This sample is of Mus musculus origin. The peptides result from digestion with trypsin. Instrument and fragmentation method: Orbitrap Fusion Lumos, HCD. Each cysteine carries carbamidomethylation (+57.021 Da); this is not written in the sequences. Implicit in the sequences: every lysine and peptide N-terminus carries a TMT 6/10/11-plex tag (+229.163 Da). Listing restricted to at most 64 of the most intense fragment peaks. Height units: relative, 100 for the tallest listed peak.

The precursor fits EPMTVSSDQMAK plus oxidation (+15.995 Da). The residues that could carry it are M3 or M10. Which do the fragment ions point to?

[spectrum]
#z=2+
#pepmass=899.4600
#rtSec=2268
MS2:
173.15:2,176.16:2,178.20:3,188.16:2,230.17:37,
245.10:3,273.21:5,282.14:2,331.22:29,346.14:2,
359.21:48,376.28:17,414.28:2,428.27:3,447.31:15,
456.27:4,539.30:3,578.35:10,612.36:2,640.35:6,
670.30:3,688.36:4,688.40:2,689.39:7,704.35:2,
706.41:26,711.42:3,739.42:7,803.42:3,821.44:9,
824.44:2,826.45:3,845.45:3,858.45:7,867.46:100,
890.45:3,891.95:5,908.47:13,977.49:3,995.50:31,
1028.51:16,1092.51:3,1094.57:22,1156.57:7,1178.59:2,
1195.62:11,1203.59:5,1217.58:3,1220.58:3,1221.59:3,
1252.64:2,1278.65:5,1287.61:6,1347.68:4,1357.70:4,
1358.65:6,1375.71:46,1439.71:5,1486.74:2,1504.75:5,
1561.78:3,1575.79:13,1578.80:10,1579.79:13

The position is M3, as in EPM[Oxidation]TVSSDQMAK. When tested against y4 at 706.41, y7 at 995.50 and y8 at 1094.57, the placement at M3 holds and the placement at M10 does not.

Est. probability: 99%
What each peak is: 867.46 -> p-CH4SO 2+, 359.21 -> b1, 1375.71 -> y11-CH4SO, 230.17 -> cleaved tag, 995.50 -> y7, 331.22 -> a1, 706.41 -> y4, 1094.57 -> y8, 376.28 -> y1, 1028.51 -> b8-CH4SO, 447.31 -> y2, 908.47 -> y6, 1195.62 -> y9, 578.35 -> y3, 821.44 -> y5, 739.42 -> b5-CH4SO, 1156.57 -> b9-CH4SO, 689.39 -> y4-NH3, 640.35 -> b4-CH4SO, 1287.61 -> b10-CH4SO, 1358.65 -> b11-CH4SO, 1278.65 -> y10-CH4SO, 1439.71 -> y11, 456.27 -> b2, 428.27 -> a2, 890.45 -> b6, 245.10 -> internal-PM[Oxidation], 539.30 -> b3-CH4SO, 826.45 -> b6-CH4SO, 1092.51 -> b8, 803.42 -> b5, 704.35 -> b4, 1178.59 -> y9-NH3, 346.14 -> internal-PM[Oxidation]T, 688.40 -> y4-H2O